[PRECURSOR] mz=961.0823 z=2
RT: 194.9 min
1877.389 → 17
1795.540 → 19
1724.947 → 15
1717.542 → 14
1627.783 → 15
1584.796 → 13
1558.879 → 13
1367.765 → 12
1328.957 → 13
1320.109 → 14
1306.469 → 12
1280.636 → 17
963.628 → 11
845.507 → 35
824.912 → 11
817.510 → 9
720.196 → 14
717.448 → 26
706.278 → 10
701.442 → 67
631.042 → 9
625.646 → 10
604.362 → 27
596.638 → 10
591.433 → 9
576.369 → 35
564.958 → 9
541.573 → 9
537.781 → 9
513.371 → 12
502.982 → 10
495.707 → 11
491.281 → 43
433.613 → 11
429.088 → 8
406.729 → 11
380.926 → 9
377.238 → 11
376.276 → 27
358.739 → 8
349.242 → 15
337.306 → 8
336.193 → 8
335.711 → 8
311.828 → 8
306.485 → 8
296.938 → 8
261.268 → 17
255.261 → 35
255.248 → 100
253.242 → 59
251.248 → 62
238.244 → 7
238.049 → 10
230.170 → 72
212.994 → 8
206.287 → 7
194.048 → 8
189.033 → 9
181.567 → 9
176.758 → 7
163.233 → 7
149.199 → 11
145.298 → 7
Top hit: (tmt)-FNLLQYIVPEVK(tmt)
Confidence: 0.99
Modifications: a TMT 6/10/11-plex tag on the N-terminus and a TMT 6/10/11-plex tag on K12
Theoretical neutral mass: 1920.1490 Da
Error: +0.5 ppm
Explained intensity: 32%
Source protein: Eukaryotic translation initiation factor 3 subunit A (EIF3A, A0A3Q2CF84)
Protein positions: 377-388
Observed mass: 1920.150 Da
Ion assignments:
  230.170 tag ion
  701.442 y4
  491.281 b2
  576.369 a3
  845.507 b5
  604.362 b3
  376.276 y1
  717.448 b4
  349.242 a1
  377.238 b1
  817.510 a5

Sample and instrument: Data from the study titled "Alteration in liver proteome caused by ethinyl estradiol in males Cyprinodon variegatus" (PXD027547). Source species: Cyprinodon variegatus. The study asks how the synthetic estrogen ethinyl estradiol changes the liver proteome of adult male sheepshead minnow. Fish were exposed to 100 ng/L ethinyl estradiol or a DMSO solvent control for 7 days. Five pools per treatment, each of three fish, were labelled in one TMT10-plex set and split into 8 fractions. The sample: run type: fraction series; material: liver; sex: male; TMT mix: 5 ethinyl estradiol 100 ng/L pools and 5 solvent control (DMSO) pools; time: 7 days exposure. Proteins were proteolysed with trypsin. Spectra were acquired on LTQ Orbitrap Elite.